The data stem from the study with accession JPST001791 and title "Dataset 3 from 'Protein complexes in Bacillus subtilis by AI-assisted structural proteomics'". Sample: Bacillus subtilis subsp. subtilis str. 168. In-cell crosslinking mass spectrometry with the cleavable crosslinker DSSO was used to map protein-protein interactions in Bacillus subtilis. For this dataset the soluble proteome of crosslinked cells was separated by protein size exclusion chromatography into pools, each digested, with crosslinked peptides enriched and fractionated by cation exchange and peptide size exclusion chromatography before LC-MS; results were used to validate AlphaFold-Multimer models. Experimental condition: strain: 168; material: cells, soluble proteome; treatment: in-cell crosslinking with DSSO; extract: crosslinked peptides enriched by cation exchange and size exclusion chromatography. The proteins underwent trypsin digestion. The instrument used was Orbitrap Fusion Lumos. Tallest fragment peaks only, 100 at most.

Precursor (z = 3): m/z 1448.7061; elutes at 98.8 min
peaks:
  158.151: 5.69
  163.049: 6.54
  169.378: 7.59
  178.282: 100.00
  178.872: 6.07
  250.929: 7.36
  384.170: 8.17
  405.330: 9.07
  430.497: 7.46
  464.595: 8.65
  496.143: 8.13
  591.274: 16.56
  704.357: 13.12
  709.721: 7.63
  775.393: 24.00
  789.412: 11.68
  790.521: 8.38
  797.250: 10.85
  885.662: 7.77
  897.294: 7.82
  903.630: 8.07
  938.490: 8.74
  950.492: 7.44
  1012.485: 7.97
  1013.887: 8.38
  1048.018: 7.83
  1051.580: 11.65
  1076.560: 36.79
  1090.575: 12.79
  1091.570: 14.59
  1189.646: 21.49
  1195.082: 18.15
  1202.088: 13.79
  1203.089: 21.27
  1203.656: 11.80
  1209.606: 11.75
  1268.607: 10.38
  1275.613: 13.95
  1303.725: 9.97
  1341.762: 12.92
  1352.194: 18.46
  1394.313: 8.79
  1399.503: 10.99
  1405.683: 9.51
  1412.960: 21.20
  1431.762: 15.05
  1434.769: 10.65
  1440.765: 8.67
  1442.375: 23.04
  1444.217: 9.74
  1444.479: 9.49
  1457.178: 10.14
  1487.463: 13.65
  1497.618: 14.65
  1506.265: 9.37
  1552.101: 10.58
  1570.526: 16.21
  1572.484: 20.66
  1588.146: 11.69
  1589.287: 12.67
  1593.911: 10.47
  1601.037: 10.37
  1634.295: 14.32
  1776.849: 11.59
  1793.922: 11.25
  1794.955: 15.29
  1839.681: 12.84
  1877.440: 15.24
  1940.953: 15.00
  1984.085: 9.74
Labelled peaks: y5+ = 591.274; y6+ +I = 704.357; y7+ +A = 775.393; y10+ +STI = 1076.560; y11+ +I = 1189.646; y13+ +EL = 1431.762; y22++ = 1195.082; y23++ +M[+15.9949] = 1268.607; b9+ = 938.490; b10+ +L = 1051.580; b27++ = 1457.178; b35++ = 1877.440; b33-NH3++ = 1776.849
Rank 1: TTDVTGIIHLPEGVEM[+15.9949]VM[+15.9949]PGDNTEMNVELISTIAIEEGTR, probability 0.45; else TTDVTGIIHLPEGVEM[+15.9949]VMPGDNTEM[+15.9949]NVELISTIAIEEGTR, probability 0.35; else TTDVTGIIHLPEGVEMVM[+15.9949]PGDNTEM[+15.9949]NVELISTIAIEEGTR, probability 0.05
Taxon: Bacillus subtilis
Observed mass: 4343.096 Da